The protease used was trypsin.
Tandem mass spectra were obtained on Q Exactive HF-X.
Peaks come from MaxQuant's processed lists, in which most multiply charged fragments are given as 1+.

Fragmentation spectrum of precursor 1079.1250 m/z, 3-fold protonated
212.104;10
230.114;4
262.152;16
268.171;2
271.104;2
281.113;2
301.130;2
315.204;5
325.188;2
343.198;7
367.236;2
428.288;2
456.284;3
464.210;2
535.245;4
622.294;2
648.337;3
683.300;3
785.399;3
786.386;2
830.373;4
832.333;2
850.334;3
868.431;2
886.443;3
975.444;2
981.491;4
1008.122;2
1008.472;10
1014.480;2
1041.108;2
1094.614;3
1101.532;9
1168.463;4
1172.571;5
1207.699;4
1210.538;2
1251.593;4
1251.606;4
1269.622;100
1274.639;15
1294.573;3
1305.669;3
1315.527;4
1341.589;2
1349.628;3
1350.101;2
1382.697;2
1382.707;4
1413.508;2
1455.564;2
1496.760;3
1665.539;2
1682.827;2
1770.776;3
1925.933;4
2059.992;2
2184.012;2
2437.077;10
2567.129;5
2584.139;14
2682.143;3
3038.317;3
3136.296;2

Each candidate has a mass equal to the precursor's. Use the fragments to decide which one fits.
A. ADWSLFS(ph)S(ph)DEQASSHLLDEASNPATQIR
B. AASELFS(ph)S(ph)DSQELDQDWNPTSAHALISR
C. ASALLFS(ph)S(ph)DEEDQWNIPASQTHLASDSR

Candidate C. The number of matched b and y ions is 1 for A, 2 for B and 17 for C.

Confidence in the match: 0.99
Interpreted peaks: 262.152 y2 +SR, 464.210 y4 +SD, 535.245 y5 +A, 648.337 y6 +L, 785.399 y7 +H, 886.443 y8 +T, 1101.532 y10 +SQ, 1172.571 y11 +A, 1269.622 y12 +P, 1382.707 y13 +I, 1496.760 y14 +N, 1682.827 y15 +W, 1925.933 y17 +DQ, 2184.012 y19 +EE, 230.114 b3 +ASA, 343.198 b4 +L, 456.284 b5 +L, 868.431 y8-H2O, 1251.606 y12-H2O, 2682.143 y23-H3PO4, 212.104 b3-H2O, 325.188 b4-H2O, 1455.564 b13-H3PO4, 315.204 a4, 428.288 a5, 301.130 internal WN, 622.294 internal PASQTH